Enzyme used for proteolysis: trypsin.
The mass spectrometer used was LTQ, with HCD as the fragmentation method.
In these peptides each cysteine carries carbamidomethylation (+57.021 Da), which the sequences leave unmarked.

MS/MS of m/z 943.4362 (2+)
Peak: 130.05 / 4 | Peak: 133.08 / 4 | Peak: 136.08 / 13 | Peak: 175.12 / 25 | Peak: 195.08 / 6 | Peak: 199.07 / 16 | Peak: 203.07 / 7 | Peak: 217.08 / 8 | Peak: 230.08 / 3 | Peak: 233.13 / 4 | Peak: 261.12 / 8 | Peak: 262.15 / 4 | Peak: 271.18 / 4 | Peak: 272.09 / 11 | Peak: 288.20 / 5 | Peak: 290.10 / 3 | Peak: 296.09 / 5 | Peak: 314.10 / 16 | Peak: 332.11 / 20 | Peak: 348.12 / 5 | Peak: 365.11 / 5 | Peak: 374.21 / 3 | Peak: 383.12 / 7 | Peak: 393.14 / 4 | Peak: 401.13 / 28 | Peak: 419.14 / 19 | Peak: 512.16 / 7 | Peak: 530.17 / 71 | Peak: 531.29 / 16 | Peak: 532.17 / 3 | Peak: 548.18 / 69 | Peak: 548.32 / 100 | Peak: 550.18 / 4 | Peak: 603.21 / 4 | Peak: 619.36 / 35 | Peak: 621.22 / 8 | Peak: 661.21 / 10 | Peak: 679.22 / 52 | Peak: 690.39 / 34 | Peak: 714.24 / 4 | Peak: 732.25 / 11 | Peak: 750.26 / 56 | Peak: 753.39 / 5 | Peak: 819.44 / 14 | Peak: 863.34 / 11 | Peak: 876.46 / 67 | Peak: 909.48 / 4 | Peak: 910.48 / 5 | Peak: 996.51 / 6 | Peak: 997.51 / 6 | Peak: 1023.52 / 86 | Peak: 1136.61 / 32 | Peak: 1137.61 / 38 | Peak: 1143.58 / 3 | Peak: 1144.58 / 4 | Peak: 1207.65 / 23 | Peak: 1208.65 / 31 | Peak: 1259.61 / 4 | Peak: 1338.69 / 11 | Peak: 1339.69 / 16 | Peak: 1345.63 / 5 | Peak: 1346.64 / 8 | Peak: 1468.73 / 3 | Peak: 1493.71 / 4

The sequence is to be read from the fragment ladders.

The precursor, m/z 943.4362 with charge state 2+, has neutral mass 1884.858 Da.

y ions: C-terminus first, starting mass water plus a proton (19.018):
y1 175.12: +156.10 = R
y2 288.20: +113.08 = L/I
y4 548.32: +260.12 = a mass that would fit L/I + M(+15.99), or P + Y
y5 619.36: +71.04 = A
y6 690.39: +71.03 = A
y7 819.44: +129.05 = E
y8 876.46: +57.02 = G
y9 1023.52: +147.06 = F
y10 1136.61: +113.09 = L/I
y11 1207.65: +71.04 = A
The gap from the last y ion to the whole peptide (MH+) is 678.22, which corresponds to a stretch of undetermined residues

b ions in order from the N-terminus, measured from a proton (1.007):
b1 130.05: +129.04 = tentatively E
b2 217.08: +87.03 = S
b3 332.11: +115.03 = D
b? 679.22: +347.11 = a stretch of undetermined residues
b? 750.26: +71.04 = A
b? 863.34: +113.08 = L/I

Result: [129.04]SD[347.11]ALFGEAA[260.12]LR, incomplete where a mass is shown. Each L may be isoleucine.

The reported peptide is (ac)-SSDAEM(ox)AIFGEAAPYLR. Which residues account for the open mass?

(ac)-S accounts for the 129.04 gap (calc. 129.043).
AEM(ox) accounts for the 347.11 gap (calc. 347.115).
PY accounts for the 260.12 gap (calc. 260.116).
Its calculated mass is 1884.856 Da, and the precursor gives 1884.858.

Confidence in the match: 98%
Labelled peaks: y1 at 175.12; y2 at 288.20; y4 at 548.32; y5 at 619.36; y6 at 690.39; y7 at 819.44; y8 at 876.46; y9 at 1023.52; y10 at 1136.61; y11 at 1207.65; b1 at 130.05; b2 at 217.08; b3 at 332.11; b6 at 679.22; b7 at 750.26; b8 at 863.34; y2-NH3 at 271.18; y4-NH3 at 531.29; b2-H2O at 199.07; b3-H2O at 314.10; b6-H2O at 661.21; b7-H2O at 732.25; internal SD at 203.07; internal PY-CO at 233.13; internal PY at 261.12; internal AEM(ox) at 348.12; internal PYL at 374.21; immonium Y at 136.08; y10 13C at 1137.61; y11 13C at 1208.65